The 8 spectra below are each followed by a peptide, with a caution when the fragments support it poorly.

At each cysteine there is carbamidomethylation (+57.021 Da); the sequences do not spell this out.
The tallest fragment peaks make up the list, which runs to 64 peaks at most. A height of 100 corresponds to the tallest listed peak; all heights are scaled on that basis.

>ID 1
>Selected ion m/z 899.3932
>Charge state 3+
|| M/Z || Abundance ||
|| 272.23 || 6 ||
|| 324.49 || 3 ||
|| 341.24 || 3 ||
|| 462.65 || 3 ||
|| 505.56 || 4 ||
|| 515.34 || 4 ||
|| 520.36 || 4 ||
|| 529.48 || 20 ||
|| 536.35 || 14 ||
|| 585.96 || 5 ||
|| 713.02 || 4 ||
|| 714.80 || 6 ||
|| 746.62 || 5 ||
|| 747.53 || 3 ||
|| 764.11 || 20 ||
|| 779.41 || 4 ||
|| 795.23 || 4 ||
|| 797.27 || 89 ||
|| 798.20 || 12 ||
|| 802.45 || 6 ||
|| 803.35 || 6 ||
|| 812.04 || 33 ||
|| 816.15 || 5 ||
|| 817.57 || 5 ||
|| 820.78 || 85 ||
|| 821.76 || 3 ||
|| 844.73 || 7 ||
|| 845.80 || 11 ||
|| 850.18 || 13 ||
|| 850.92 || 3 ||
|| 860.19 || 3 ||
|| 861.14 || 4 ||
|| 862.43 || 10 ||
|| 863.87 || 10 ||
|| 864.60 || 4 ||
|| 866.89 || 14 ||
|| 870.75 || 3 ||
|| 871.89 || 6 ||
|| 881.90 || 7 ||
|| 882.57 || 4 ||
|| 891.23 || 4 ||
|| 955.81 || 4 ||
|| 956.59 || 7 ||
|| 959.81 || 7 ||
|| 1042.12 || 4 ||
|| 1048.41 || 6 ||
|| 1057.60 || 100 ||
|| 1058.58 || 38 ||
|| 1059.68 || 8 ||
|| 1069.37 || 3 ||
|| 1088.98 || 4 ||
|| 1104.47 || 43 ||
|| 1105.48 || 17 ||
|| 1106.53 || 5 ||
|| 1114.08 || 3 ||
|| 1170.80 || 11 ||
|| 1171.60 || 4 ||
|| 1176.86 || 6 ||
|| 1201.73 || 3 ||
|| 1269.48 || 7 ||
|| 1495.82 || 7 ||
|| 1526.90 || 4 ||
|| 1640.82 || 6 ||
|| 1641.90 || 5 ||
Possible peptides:
1) LEDKDGETSEPPEVIPDYENS[+79.9663]PR | 0.98
Theoretical neutral mass: 2695.1538 Da
Cleavages seen: 7 of 22
From protein: Cyclin-dependent kinase F-1 (CDKF-1, O80345)
Protein positions: 188-210
Ion assignments:
272.23: y2
845.80: y6
1057.60: y8
529.48: y8²⁺
585.96: y9²⁺
1495.82: y12
797.27: y13²⁺
955.81: y16²⁺
1104.47: b10
1201.73: b11
1526.90: b14
764.11: b14²⁺
820.78: b15²⁺
536.35: y4-NH3
862.43: y7-H3PO4
866.89: precursor-H3PO4³⁺
1058.58: y8+i
1105.48: b10+i

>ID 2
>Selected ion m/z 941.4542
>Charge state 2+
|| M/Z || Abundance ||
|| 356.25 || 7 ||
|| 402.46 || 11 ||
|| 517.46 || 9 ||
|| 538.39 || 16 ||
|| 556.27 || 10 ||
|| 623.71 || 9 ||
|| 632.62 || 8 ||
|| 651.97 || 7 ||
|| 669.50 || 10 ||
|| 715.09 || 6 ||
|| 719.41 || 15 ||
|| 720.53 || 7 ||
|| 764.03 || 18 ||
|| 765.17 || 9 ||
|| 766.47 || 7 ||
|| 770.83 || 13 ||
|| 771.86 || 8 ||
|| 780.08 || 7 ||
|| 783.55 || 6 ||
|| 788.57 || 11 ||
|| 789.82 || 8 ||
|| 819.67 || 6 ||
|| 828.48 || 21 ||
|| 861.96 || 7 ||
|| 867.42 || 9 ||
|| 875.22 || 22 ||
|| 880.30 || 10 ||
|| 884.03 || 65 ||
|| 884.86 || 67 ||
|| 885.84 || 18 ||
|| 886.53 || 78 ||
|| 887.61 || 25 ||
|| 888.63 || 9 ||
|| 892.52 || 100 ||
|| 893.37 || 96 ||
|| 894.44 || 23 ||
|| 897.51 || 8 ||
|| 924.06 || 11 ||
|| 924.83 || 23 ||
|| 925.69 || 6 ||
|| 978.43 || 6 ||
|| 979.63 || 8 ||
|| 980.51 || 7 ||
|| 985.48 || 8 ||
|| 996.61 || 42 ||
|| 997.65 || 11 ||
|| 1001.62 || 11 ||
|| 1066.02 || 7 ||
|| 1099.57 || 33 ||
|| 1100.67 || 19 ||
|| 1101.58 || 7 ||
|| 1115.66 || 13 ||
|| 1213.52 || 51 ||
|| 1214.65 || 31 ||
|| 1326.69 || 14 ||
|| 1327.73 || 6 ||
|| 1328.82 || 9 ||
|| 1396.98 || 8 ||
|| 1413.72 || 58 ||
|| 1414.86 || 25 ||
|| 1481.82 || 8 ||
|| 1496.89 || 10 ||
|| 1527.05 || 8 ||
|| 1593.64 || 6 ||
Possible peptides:
1) ILEISLNNVS[+79.9663]SDDLNR | 0.80
2) ILEISLNNVSS[+79.9663]DDLNR | 0.15
From protein: DnaJ homolog subfamily C GRV2 (GRV2, F4IVL6)
Protein positions: 1503-1518
Ion assignments for the leading candidate:
402.46: y3
517.46: y4
719.41: y6
886.53: y7
985.48: y8
1099.57: y9
1213.52: y10
1326.69: y11
1413.72: y12
764.03: y13²⁺
828.48: y14²⁺
884.86: y15²⁺
356.25: b3
669.50: b6
783.55: b7
897.51: b8
996.61: b9
788.57: y7-H3PO4
1001.62: y9-H3PO4
1115.66: y10-H3PO4
715.09: y13-H3PO4²⁺
819.67: y14-H2O²⁺
538.39: b5-H2O
766.47: b7-NH3
979.63: b9-NH3
892.52: precursor-H3PO4²⁺
720.53: y6+i
997.65: b9+i
1100.67: y9+i
1214.65: y10+i
1327.73: y11+i
1414.86: y12+i

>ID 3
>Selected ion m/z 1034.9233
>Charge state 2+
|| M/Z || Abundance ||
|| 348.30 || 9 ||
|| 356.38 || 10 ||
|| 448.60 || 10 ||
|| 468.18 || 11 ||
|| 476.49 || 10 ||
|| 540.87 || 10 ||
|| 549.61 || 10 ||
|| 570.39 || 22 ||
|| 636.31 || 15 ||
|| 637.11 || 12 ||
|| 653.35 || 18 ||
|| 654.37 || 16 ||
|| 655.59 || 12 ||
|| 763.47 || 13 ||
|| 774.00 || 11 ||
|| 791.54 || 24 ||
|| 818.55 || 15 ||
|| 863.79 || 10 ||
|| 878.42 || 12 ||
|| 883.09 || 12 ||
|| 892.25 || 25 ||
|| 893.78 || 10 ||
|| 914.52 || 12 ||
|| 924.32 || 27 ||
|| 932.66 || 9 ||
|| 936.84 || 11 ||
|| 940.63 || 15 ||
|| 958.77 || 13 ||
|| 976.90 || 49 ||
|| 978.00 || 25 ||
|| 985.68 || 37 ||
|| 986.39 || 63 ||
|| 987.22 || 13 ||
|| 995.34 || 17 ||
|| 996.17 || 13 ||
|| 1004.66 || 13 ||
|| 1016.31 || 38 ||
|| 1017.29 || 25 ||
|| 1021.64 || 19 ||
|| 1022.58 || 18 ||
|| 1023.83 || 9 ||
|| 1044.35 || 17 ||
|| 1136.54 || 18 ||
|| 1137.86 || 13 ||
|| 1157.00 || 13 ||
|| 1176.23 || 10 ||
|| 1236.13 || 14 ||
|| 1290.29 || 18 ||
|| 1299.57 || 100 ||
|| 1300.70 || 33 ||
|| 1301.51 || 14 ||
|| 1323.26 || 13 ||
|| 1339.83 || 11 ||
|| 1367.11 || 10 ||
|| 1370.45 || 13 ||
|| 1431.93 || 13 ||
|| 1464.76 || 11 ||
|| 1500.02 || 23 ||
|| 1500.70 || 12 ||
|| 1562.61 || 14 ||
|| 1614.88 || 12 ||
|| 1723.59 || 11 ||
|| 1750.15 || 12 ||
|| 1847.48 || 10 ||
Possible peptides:
1) TSS[+79.9663]VDSIYDETWEQGSGK | 0.40
2) TS[+79.9663]SVDSIYDETWEQGSGK | 0.30
3) T[+79.9663]SSVDSIYDETWEQGSGK | 0.25
From protein: Protein SPIRRIG (SPI, F4HZB2)
Protein positions: 473-490
Ion assignments for the leading candidate:
348.30: y4
476.49: y5
791.54: y7
1021.64: y9
1136.54: y10
1299.57: y11
1500.02: y13
1614.88: y14
356.38: b3
570.39: b5
1464.76: b12
1004.66: y9-NH3
892.25: y16-H3PO4²⁺ or y8
986.39: precursor-H3PO4²⁺
1300.70: y11+i

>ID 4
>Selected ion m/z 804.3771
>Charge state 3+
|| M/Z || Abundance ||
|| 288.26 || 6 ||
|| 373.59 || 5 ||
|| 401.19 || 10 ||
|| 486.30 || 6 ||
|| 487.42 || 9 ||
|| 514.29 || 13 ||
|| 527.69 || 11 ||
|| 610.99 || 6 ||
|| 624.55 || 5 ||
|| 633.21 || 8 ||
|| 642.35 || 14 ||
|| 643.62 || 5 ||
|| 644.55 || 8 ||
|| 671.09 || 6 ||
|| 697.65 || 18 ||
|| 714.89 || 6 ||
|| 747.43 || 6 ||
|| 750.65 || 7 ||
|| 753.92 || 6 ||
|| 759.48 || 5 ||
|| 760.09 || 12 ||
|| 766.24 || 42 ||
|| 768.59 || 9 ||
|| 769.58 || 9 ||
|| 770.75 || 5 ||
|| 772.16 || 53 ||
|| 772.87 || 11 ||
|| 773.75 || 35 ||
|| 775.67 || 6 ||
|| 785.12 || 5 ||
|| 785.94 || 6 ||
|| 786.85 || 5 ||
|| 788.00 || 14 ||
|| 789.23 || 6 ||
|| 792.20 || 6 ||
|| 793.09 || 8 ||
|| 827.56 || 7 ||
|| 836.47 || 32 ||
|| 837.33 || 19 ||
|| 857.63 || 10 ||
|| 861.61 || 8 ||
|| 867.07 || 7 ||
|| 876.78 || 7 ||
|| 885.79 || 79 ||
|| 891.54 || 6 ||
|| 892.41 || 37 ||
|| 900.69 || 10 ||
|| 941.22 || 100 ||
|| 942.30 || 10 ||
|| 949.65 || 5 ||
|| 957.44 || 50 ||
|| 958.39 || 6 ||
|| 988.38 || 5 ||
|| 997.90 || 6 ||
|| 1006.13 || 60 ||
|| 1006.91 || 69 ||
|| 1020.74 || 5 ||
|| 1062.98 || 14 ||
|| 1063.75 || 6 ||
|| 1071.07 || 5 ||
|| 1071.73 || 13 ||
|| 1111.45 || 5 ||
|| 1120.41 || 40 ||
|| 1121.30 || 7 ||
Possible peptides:
1) ATDILQGS[+79.9663]PVES[+79.9663]GPTTPLPDKK | 0.50
2) ATDILQGS[+79.9663]PVESGPTT[+79.9663]PLPDKK | 0.30
3) ATDILQGS[+79.9663]PVESGPT[+79.9663]TPLPDKK | 0.10
4) ATDILQGSPVES[+79.9663]GPTT[+79.9663]PLPDKK | 0.05
Ion assignments for the leading candidate:
487.42: y4
610.99: y11²⁺
773.75: y14²⁺
885.79: y16²⁺
949.65: y17²⁺
1006.13: y18²⁺
1062.98: y19²⁺
1120.41: y20²⁺
288.26: b3
401.19: b4
514.29: b5
642.35: b6
836.47: y16-H3PO4²⁺
900.69: y17-H3PO4²⁺
957.44: y18-H3PO4²⁺
1071.07: y20-H3PO4²⁺
486.30: a5
772.16: precursor-H3PO4³⁺

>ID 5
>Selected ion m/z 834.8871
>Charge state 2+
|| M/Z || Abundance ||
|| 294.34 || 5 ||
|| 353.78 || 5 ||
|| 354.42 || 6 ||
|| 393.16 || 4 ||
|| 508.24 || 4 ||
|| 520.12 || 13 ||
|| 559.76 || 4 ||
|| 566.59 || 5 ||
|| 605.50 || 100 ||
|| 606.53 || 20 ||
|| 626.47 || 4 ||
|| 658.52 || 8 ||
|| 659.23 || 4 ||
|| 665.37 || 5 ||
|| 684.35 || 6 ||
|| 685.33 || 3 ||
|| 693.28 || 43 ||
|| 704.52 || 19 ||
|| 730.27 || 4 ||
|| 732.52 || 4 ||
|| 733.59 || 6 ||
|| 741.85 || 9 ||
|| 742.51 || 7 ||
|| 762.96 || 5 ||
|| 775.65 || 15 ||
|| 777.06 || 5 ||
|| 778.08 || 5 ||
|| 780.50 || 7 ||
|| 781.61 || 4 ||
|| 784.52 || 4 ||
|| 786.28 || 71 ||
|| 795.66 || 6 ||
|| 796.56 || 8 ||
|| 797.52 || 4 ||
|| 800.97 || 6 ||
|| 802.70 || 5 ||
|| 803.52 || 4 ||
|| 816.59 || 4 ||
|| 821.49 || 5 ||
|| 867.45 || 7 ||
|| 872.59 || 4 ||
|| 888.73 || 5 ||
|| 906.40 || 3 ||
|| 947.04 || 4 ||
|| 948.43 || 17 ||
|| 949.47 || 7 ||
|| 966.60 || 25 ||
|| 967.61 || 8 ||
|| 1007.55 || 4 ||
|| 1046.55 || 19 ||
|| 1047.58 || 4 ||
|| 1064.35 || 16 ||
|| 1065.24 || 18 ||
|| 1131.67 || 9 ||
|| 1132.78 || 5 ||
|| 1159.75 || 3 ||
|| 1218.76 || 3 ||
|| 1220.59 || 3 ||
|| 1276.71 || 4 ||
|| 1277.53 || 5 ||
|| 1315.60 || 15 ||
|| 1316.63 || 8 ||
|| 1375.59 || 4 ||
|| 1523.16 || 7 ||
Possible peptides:
1) SVS[+79.9663]PSPQMAVPDVFK | 0.98
Theoretical neutral mass: 1667.7630 Da
Cleavages seen: 10 of 14
Ion assignments:
294.34: y2
508.24: y4
605.50: y5
704.52: y6
775.65: y7
1131.67: y10
566.59: y10²⁺
1218.76: y11
1315.60: y12
658.52: y12²⁺
741.85: y13²⁺
1064.35: b10
1276.71: b12
1375.59: b13
693.28: y13-H3PO4²⁺
520.12: b5-H2O
665.37: b7-H3PO4
796.56: b8-H3PO4
867.45: b9-H3PO4
948.43: b9-NH3
966.60: b10-H3PO4
1046.55: b10-H2O
1277.53: b13-H3PO4
786.28: precursor-H3PO4²⁺
606.53: y5+i
797.52: b8-H3PO4+i
949.47: b9-NH3+i
967.61: b10-H3PO4+i
1132.78: y10+i
1316.63: y12+i

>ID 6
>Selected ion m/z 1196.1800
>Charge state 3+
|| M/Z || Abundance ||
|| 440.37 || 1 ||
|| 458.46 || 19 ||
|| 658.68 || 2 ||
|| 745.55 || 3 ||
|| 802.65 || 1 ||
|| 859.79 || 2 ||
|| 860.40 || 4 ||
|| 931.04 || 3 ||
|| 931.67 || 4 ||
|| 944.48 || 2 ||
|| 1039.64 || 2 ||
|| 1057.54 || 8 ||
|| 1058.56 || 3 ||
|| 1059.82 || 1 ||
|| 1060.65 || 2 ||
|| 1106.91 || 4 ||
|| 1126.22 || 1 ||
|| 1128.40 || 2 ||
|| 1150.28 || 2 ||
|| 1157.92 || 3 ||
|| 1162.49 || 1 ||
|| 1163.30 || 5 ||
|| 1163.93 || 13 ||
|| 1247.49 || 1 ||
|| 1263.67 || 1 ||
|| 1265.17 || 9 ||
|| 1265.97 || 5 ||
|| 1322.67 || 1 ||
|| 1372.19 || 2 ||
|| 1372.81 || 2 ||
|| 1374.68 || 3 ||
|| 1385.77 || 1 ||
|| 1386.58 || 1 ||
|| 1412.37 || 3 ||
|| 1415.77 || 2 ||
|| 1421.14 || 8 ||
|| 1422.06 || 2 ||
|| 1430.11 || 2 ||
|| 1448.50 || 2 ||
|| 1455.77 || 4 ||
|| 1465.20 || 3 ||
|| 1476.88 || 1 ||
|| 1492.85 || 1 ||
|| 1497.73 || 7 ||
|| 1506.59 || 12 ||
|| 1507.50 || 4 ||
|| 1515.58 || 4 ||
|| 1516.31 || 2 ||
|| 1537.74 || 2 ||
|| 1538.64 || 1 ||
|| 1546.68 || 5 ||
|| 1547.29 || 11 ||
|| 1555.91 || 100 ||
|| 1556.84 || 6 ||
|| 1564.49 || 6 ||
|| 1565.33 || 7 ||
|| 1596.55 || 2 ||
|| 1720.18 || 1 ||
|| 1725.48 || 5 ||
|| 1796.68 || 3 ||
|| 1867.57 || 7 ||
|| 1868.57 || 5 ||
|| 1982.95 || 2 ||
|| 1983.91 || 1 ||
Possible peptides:
1) WSPLDESELS[+79.9663]QDEEAADQTGQEEDASTVPLTK via the M+1 peak | 0.70
2) WS[+79.9663]PLDESELSQDEEAADQTGQEEDASTVPLTK via the M+1 peak | 0.20
From protein: Sister chromatid cohesion protein PDS5 homolog C (PDS5C, Q8GUP3)
Protein positions: 657-688
Ion assignments for the leading candidate:
458.46: y4
745.55: y7
931.67: y9
1374.68: y13
931.04: y18²⁺
1265.17: y23²⁺
944.48: b8
1796.68: b15
1039.64: b9-H2O
1372.19: b25-H3PO4²⁺
1455.77: b26-H2O²⁺
1555.91: b28-H2O²⁺

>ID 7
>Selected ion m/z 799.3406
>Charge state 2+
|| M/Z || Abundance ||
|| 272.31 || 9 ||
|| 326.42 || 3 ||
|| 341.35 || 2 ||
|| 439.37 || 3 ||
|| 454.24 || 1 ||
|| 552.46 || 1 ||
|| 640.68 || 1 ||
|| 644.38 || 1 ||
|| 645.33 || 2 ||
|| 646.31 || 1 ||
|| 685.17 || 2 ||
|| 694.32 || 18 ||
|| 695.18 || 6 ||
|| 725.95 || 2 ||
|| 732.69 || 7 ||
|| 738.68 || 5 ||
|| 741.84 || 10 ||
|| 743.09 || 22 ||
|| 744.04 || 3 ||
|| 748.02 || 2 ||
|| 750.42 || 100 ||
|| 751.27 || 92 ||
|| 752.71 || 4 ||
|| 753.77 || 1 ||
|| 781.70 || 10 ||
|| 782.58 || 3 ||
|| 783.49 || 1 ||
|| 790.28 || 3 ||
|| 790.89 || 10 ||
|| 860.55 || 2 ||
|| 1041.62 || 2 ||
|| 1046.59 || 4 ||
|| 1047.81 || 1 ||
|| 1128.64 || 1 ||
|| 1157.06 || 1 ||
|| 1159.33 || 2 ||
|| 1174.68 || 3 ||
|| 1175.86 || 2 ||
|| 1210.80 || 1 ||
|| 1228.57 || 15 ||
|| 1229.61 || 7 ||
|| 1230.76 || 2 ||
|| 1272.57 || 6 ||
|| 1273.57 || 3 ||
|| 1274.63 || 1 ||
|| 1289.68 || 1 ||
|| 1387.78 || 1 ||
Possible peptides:
1) IPN[+0.9840]GSSSSEGEIS[+79.9663]PR | 0.99
Theoretical neutral mass: 1596.6669 Da
Cleavages seen: 6 of 14
Ion assignments:
272.31: y2
439.37: y3
552.46: y4
738.68: y6
1272.57: y12
743.09: y14²⁺
326.42: b3
860.55: b9
1046.59: b11
341.35: y3-H3PO4
1174.68: y12-H3PO4
1289.68: y13-H3PO4
1228.57: b13-H3PO4
750.42: precursor-H3PO4²⁺
1175.86: y12-H3PO4+i
1229.61: b13-H3PO4+i
1273.57: y12+i

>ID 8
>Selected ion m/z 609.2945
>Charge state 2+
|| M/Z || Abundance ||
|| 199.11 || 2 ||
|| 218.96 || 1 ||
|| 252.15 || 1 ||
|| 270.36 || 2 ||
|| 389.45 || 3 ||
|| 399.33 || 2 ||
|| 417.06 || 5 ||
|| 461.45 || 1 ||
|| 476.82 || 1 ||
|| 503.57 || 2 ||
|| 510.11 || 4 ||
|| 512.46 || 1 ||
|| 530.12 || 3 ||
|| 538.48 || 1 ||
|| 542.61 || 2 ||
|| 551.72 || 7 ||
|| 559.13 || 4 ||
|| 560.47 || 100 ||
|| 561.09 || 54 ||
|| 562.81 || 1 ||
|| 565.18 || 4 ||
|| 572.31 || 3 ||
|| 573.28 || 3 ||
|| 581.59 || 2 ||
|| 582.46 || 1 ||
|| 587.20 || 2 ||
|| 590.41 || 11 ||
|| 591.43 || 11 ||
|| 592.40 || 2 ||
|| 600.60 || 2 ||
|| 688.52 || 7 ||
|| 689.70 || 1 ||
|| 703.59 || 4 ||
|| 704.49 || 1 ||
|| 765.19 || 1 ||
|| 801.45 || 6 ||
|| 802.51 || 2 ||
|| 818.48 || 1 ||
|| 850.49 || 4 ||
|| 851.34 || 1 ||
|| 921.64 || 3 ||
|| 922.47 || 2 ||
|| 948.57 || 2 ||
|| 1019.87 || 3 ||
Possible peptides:
1) TPAFLSSSLS[+79.9663]K | 0.35
2) TPAFLSSS[+79.9663]LSK | 0.35
3) TPAFLS[+79.9663]SSLSK | 0.15
4) TPAFLSS[+79.9663]SLSK | 0.10
From protein: ADP-ribosylation factor GTPase-activating protein AGD12 (AGD12, Q9FVJ3)
Protein positions: 146-156
Ion assignments for the leading candidate:
688.52: y6
801.45: y7
559.13: y10²⁺
417.06: b4
590.41: y6-H3PO4
703.59: y7-H3PO4
850.49: y8-H3PO4
921.64: y9-H3PO4
389.45: a4
560.47: precursor-H3PO4²⁺
689.70: y6+i
802.51: y7+i
851.34: y8-H3PO4+i

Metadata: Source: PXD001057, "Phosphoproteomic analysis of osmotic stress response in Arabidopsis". In terms of species, the sample is from Arabidopsis thaliana. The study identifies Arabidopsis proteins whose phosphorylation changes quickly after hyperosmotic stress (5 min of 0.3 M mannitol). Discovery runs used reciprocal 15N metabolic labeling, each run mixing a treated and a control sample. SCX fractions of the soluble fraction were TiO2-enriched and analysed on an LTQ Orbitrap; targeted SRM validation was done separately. Seedlings grown in liquid culture 10 d with 14N or 15N nitrogen; mixed 1:1 (treated/control); soluble proteins methanol/chloroform precipitated, trypsin digested, SCX fractionated, TiO2 phosphopeptide enrichment, LC-MS/MS on LTQ Orbitrap. The experiment used LTQ Orbitrap as its mass spectrometer. Fragment m/z values are accurate only to about 0.5.